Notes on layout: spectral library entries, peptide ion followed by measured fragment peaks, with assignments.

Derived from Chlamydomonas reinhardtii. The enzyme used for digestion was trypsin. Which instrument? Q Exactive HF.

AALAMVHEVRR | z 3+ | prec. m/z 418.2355
115.087 (5) a2
129.102 (4)
130.086 (1)
136.076 (8)
143.081 (4) b2
157.133 (4) int. AL-CO
175.119 (9) y1
185.128 (4) int. AL
186.087 (1)
219.136 (2)
237.134 (1) int. VH
256.165 (3) b3
260.196 (1)
267.110 (1) int. HE
316.168 (2) int. LAM
327.686 (1)
366.175 (1) int. VHE
369.194 (2)
370.254 (2)
403.227 (1)
405.163 (2)
413.262 (2) y3-NH3
415.236 (1) int. LAMV
421.222 (1)
430.288 (4) y3
439.217 (1)
458.298 (10)
469.254 (1)
481.280 (1)
522.276 (4) int. HEVR
524.302 (2)
530.284 (1)
540.295 (5)
542.304 (9) y4-NH3
552.299 (3)
559.326 (7) y4
568.254 (1)
579.335 (2)
621.341 (2)
631.283 (6)
636.356 (7)
661.350 (1)
668.340 (2)
679.365 (32) y5-NH3
696.389 (26) y5
701.416 (2)
752.380 (6)
770.384 (2)
778.433 (15) y6-NH3
795.444 (7)
795.458 (17) y6
823.421 (8)
832.450 (5)
841.431 (6)
908.491 (6) y7-H2O
909.468 (4) y7-NH3
926.498 (34) y7
980.510 (17) y8-NH3
997.535 (100) y8
1093.594 (9) y9-NH3
1110.619 (82) y9
1181.653 (25) y10
Est. probability: 99%